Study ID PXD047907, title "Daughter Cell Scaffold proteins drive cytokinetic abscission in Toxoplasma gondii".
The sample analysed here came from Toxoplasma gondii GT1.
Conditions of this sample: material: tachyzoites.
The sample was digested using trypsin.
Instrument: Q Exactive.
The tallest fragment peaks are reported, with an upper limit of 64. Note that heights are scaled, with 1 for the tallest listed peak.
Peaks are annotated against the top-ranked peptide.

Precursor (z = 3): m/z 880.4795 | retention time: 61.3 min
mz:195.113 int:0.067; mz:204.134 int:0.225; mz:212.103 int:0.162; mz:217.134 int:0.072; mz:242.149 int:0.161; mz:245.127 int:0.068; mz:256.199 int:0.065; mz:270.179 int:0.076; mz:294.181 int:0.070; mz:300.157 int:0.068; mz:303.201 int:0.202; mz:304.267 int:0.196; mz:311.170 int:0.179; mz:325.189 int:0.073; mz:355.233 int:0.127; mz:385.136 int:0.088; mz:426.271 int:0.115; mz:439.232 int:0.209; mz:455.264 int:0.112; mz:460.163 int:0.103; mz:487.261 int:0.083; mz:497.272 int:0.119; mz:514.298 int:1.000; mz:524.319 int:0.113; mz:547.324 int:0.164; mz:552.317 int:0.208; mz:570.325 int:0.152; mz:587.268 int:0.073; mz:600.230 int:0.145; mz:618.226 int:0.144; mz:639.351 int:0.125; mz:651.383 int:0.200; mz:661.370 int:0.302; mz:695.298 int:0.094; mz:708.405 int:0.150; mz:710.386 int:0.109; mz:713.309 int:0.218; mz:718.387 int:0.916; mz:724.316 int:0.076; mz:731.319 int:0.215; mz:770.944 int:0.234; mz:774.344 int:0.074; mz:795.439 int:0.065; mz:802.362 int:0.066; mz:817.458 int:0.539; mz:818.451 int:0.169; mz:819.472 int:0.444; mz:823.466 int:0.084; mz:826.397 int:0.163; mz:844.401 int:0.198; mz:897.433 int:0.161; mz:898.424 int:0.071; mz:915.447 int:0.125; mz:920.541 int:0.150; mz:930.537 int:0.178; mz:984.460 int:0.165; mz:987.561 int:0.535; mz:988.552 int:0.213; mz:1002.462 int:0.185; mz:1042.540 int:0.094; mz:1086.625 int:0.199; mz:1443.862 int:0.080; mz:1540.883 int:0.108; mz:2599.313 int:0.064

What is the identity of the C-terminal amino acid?
It is lysine (K).

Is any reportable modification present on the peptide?
No modification to report.

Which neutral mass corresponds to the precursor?
The calculation (m/z − 1.00728) × 3 returns 2638.417 Da.

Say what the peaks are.
204.134 y2; 303.201 y3; 514.298 y5; 661.370 y6; 718.387 y7; 817.458 y8; 930.537 y9; 987.561 y10; 1086.625 y11; 1540.883 y15; 770.944 y15(2+); 819.472 y16(2+); 460.163 b5; 731.319 b8; 844.401 b9; 915.447 b10; 1002.462 b11; 497.272 y5-17; 600.230 b7-18; 713.309 b8-18; 826.397 b9-18; 897.433 b10-18; 984.460 b11-18; 195.113 PP internal; 212.103 PN internal; 217.134 PF-28 internal; 245.127 PF internal; 270.179 IVG internal; 311.170 PNV internal; 439.232 PPPF internal; 455.264 PPFI internal; 552.317 PPPFI internal; 651.383 PPPFIV internal

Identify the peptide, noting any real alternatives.
GSAEDSALLASPPPFIVGLVGFPNVGK
Confidence: secure

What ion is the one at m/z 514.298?
Ion: y5. m/z: 514.298. Corresponds to the last 5 residues (PNVGK), charge 1+.